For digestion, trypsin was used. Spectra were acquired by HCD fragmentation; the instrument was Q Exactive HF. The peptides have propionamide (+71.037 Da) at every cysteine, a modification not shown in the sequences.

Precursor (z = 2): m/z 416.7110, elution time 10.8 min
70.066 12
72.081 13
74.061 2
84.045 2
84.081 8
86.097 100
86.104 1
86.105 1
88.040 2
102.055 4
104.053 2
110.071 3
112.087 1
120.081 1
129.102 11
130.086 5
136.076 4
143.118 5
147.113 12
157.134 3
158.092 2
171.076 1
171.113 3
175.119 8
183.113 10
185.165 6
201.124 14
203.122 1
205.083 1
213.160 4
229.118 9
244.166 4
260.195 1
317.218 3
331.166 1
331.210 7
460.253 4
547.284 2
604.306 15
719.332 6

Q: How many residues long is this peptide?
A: It has 8 residues.

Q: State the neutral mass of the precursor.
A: It comes to 831.407 Da, via (m/z − 1.00728) × 2.

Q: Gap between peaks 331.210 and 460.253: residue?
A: The gap is 129.043, which matches glutamate (E), residue mass 129.043.

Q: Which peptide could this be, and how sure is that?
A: LDGSEGVR
Chance of being right: 99%

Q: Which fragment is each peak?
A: 175.119 = y1 | 331.210 = y3 | 460.253 = y4 | 547.284 = y5 | 604.306 = y6 | 719.332 = y7 | 229.118 = b2 | 158.092 = y1-NH3 | 201.124 = a2 | 72.081 = Imm-V | 84.045 = Imm-E-H2O | 86.097 = Imm-L/I | 88.040 = Imm-D | 102.055 = Imm-E | 112.087 = Imm-R-NH3

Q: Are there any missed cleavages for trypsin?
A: Count: 0.

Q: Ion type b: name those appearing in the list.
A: b2.